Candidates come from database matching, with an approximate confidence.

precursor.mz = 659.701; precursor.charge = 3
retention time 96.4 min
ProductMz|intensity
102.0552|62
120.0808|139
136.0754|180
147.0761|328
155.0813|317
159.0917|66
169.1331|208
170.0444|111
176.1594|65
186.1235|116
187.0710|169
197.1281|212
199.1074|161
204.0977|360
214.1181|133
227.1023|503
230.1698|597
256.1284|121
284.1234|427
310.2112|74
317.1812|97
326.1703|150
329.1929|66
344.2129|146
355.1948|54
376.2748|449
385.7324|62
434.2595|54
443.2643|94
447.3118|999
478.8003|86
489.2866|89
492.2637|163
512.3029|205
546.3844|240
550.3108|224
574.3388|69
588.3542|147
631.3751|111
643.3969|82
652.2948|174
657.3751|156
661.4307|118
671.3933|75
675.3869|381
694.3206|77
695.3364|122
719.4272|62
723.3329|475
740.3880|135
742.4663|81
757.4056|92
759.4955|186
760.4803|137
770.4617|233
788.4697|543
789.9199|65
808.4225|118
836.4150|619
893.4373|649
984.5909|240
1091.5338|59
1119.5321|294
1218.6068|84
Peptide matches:
  [TMT6plex]-FDC[Carbamidomethyl]ALGPEVVNVAK[TMT6plex], 99%
Calculated monoisotopic mass: 1976.0807 Da
Explained intensity: 47%
Bonds covered: 10 of 13
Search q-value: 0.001
Protein's organism: Equus caballus
Order not shown by the fragments: F1-D2, P7-E8, V10-N11
Fragment ions: 102.0552 = immonium E, 120.0808 = immonium F, 230.1698 = whole tag, 284.1234 = internal GPE, 326.1703 = internal PEV, 376.2748 = y1, 447.3118 = y2, 492.2637 = b2, 546.3844 = y3, 643.3969 = y4-17, 652.2948 = b3, 695.3364 = a4, 723.3329 = b4, 742.4663 = y5-17, 759.4955 = y5, 808.4225 = a5, 836.4150 = b5, 893.4373 = b6, 1091.5338 = a8, 1119.5321 = b8, 1218.6068 = b9

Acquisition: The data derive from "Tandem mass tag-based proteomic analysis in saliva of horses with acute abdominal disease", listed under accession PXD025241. Sample origin: Equus caballus. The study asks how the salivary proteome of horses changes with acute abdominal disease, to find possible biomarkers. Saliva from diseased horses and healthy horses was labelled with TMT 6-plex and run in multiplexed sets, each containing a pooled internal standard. The sample: material: saliva; mixed conditions: acute abdominal disease and healthy horses with pooled internal standard. Peptides were generated by digestion with trypsin. Instrument: Q Exactive Plus.